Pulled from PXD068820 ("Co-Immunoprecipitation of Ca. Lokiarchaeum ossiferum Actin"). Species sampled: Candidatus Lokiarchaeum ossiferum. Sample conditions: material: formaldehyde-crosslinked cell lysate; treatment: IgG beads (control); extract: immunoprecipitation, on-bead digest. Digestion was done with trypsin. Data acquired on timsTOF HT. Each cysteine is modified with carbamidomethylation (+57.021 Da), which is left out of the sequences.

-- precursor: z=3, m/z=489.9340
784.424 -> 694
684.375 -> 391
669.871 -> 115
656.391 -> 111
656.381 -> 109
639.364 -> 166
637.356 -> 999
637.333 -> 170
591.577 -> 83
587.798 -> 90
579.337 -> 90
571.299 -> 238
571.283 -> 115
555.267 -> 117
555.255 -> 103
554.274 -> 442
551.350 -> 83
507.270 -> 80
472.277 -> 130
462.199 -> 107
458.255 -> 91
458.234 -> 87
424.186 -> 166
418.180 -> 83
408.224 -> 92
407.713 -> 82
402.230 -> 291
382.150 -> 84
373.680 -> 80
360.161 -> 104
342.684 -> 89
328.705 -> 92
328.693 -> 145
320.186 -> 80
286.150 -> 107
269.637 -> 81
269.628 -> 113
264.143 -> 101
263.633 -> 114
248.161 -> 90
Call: KRGDNIFFEITK
Confidence: high
Alternatives: none
Molecular formula: C67H106N18O19; Theoretical neutral mass: 1466.7882 Da; Error: -5.4 ppm; Bonds covered: 5 of 11; Protein: Imidazolonepropionase (NEF87_001146, A0ABY6HMX3); Protein positions: 64-75; Taxon: Candidatus Lokiarchaeum
Peaks accounted for:
784.424 -> 694 y6
684.375 -> 391 b6
669.871 -> 115 ?
656.391 -> 111 ?
656.381 -> 109 a6
639.364 -> 166 ?
637.356 -> 999 y5
637.333 -> 170 ?
591.577 -> 83 ?
587.798 -> 90 ?
579.337 -> 90 ?
571.299 -> 238 b5
571.283 -> 115 ?
555.267 -> 117 ?
555.255 -> 103 ?
554.274 -> 442 b9^2
551.350 -> 83 ?
507.270 -> 80 ?
472.277 -> 130 y4-18
462.199 -> 107 ?
458.255 -> 91 ?
458.234 -> 87 ?
424.186 -> 166 internal-FFE
418.180 -> 83 ?
408.224 -> 92 ?
407.713 -> 82 b7-17^2
402.230 -> 291 ?
382.150 -> 84 ?
373.680 -> 80 ?
360.161 -> 104 ?
342.684 -> 89 ?
328.705 -> 92 ?
328.693 -> 145 ?
320.186 -> 80 ?
286.150 -> 107 b5^2
269.637 -> 81 ?
269.628 -> 113 ?
264.143 -> 101 ?
263.633 -> 114 ?
248.161 -> 90 y2